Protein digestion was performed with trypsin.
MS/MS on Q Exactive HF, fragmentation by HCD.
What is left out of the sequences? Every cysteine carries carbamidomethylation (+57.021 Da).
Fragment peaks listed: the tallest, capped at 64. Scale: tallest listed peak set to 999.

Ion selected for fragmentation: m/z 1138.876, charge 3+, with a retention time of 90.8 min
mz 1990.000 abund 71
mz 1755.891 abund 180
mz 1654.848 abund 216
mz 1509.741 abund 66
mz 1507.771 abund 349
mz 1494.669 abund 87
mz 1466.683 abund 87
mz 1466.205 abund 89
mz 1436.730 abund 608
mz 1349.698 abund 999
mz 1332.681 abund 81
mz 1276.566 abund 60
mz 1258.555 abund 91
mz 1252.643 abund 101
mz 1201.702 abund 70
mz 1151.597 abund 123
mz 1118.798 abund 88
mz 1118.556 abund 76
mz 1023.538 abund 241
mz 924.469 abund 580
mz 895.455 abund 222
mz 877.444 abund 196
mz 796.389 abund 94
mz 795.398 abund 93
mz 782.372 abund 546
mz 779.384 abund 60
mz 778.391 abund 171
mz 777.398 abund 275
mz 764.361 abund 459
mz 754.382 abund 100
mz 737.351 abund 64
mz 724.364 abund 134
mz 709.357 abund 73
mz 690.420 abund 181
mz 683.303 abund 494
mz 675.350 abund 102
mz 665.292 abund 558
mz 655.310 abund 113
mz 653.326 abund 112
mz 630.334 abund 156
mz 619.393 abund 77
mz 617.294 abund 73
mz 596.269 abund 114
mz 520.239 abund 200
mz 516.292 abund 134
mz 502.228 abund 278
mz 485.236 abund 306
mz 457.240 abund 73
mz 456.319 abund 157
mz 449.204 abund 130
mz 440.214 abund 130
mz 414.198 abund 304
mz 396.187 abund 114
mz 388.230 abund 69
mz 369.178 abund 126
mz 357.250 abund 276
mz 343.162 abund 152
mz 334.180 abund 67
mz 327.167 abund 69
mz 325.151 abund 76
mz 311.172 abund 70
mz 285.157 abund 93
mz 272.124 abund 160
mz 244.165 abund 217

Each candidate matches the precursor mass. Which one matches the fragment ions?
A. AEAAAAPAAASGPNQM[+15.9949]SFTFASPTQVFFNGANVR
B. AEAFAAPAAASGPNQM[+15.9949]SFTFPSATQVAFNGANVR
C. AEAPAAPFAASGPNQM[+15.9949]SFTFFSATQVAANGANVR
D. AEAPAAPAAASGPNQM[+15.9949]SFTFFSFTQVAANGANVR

The answer is AEAAAAPAAASGPNQM[+15.9949]SFTFASPTQVFFNGANVR, option A. A count of matched b and y ions gives 23 for A, 5 for B, 6 for C and 6 for D.

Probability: 0.95
Labelled peaks: 388.230: y3 +NVR, 516.292: y5 +GA, 630.334: y6 +N, 777.398: y7 +F, 924.469: y8 +F, 1023.538: y9 +V, 1151.597: y10 +Q, 1252.643: y11 +T, 1349.698: y12 +P, 675.350: y12(2+), 1436.730: y13 +S, 1507.771: y14 +A, 754.382: y14(2+), 1654.848: y15 +F, 1755.891: y16 +T, 1990.000: y18 +SF, 272.124: b3 +AEA, 343.162: b4 +A, 414.198: b5 +A, 485.236: b6 +A, 653.326: b8 +PA, 724.364: b9 +A, 795.398: b10 +A, 1332.681: y12-NH3, 325.151: b4-H2O, 396.187: b5-H2O, 1494.669: b17-H2O, 457.240: a6, 285.157: int ANV, 311.172: int AAAP, 327.167: int PTQ